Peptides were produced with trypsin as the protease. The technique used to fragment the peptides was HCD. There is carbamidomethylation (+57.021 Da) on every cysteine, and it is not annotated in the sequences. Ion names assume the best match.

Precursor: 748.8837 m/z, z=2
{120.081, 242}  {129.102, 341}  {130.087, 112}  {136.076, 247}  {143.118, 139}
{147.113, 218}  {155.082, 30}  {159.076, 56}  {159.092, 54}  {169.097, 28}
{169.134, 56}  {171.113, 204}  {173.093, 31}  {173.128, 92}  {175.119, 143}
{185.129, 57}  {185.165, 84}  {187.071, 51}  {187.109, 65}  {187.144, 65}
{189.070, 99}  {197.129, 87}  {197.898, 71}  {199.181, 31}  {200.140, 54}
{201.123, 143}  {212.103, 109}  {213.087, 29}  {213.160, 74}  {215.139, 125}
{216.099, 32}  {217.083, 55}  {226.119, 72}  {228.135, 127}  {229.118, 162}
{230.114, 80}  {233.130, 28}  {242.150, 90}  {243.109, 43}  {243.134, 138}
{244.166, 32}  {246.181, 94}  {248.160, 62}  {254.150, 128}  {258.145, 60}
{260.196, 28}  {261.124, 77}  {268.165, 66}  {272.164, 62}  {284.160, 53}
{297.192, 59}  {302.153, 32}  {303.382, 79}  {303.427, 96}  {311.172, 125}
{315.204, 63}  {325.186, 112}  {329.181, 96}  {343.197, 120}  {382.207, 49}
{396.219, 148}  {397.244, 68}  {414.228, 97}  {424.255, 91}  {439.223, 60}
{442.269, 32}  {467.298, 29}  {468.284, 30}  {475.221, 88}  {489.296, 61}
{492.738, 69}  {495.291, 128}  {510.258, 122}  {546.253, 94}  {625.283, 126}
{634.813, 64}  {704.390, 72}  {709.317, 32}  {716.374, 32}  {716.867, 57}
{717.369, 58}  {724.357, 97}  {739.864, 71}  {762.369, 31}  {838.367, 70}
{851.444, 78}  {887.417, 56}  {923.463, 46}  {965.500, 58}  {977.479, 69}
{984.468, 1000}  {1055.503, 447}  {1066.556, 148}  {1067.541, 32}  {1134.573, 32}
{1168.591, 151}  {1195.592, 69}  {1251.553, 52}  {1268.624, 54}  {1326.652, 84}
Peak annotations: 147.113 = y1 | 439.223 = y3 | 510.258 = y4 | 625.283 = y5 | 724.357 = y6 | 887.417 = y7 | 984.468 = y8 | 492.738 = y8(2+) | 1055.503 = y9 | 1168.591 = y10 | 1326.652 = y12 | 171.113 = b2 | 228.135 = b3 | 329.181 = b4 | 442.269 = b5 | 129.102 = y1-H2O | 130.087 = y1-NH3 | 258.145 = y2-H2O | 311.172 = b4-H2O | 424.255 = b5-H2O | 495.291 = b6-H2O | 143.118 = a2 | 200.140 = a3 | 212.103 = int(AGT-H2O) | 230.114 = int(AGT) | 343.197 = int(AGTL) | 475.221 = int(PYVD) | 546.253 = int(PYVDA) | 709.317 = int(PYVDAY) | 136.076 = Imm-Y
Suggested sequence: VAGTLAPYVDAYEK
Conf.: 0.99
Modified residues: none
Calculated monoisotopic mass: 1495.7559 Da
Error: -2.0 ppm
Share of listed intensity explained: 49%
Cleavages seen: 11 of 13
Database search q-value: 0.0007
Neutral mass: 1495.753 Da